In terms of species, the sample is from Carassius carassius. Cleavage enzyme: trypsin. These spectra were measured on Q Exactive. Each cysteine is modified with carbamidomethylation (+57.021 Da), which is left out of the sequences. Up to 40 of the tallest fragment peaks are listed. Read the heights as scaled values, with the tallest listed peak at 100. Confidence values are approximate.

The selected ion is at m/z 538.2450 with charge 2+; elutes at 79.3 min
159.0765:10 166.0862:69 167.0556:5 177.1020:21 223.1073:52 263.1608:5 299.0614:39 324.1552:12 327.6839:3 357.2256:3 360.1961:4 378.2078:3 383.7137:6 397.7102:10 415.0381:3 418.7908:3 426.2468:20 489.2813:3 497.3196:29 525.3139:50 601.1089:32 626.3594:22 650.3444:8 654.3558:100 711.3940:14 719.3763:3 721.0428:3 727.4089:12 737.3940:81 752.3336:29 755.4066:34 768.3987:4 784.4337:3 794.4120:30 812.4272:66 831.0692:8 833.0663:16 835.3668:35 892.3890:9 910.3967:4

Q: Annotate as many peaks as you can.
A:
166.0862 y1
223.1073 y2
324.1552 y3
357.2256 b3
752.3336 b6
910.3967 b8
426.2468 b4-H3PO4
525.3139 b5-H3PO4
263.1608 b5-H3PO4^2
654.3558 b6-H3PO4
327.6839 b6-H3PO4^2
755.4066 b7-H3PO4
835.3668 b7-H2O
378.2078 b7-H3PO4^2
812.4272 b8-H3PO4
892.3890 b8-H2O
159.0765 internal TG

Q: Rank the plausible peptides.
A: RSLS(ph)VETGF
Probability correct: 98%
Other contenders: n/a

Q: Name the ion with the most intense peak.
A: m/z 654.3558 represents b6-H3PO4, namely the first 6 residues (RSLSVE), charge 1+ after loss of phosphoric acid.

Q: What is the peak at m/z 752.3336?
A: m/z 752.3336, ion b6, the first 6 residues (RSLSVE), charge 1+.

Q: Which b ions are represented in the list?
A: b3, b6 and b8.

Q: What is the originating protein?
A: ATP-dependent 6-phosphofructokinase (LOC113084879, A0A6P6NQE0, Carassius auratus), residues 775 to 783; it is shared, with other genes numbering 1.